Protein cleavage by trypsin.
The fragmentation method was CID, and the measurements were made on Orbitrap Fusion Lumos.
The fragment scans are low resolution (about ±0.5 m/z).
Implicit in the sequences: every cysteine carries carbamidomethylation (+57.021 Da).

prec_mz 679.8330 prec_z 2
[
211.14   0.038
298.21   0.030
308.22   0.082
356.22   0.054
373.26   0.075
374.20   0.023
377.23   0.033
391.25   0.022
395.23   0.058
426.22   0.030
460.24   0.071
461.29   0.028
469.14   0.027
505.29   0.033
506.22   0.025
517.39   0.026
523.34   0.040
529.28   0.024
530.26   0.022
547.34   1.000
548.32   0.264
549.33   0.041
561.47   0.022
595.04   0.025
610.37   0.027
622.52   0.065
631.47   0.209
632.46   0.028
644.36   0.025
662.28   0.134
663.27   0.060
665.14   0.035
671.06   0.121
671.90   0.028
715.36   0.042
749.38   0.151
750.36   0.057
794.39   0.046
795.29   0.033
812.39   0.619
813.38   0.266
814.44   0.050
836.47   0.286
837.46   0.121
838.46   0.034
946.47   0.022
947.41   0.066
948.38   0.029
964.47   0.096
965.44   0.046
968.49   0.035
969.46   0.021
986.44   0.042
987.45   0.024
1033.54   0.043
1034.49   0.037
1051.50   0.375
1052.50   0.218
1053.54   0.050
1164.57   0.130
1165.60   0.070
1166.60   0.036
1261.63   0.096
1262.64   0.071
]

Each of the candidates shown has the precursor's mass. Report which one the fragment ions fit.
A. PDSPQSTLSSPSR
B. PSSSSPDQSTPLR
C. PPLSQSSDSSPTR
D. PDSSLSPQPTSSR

C. Match counts for b and y ions: 4 for A, 2 for B, 17 for C and 5 for D.

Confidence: secure, 99%
Labelled peaks:
  373.26 y3
  460.24 y4
  547.34 y5
  662.28 y6
  749.38 y7
  836.47 y8
  964.47 y9
  1051.50 y10
  1164.57 y11
  1261.63 y12
  631.47 y12^2
  308.22 b3
  395.23 b4
  523.34 b5
  610.37 b6
  812.39 b8
  986.44 b10
  356.22 y3-NH3
  529.28 y5-H2O
  644.36 y6-H2O
  946.47 y9-H2O
  947.41 y9-NH3
  1033.54 y10-H2O
  377.23 b4-H2O
  505.29 b5-H2O
  794.39 b8-H2O
  968.49 b10-H2O
  671.06 p-H2O^2
  374.20 y3 iso1
  461.29 y4 iso1
  548.32 y5 iso1
  663.27 y6 iso1
  750.36 y7 iso1
  813.38 b8 iso1
  837.46 y8 iso1
  948.38 y9-NH3 iso1
  965.44 y9 iso1
  987.45 b10 iso1
  1052.50 y10 iso1
  1165.60 y11 iso1
  1262.64 y12 iso1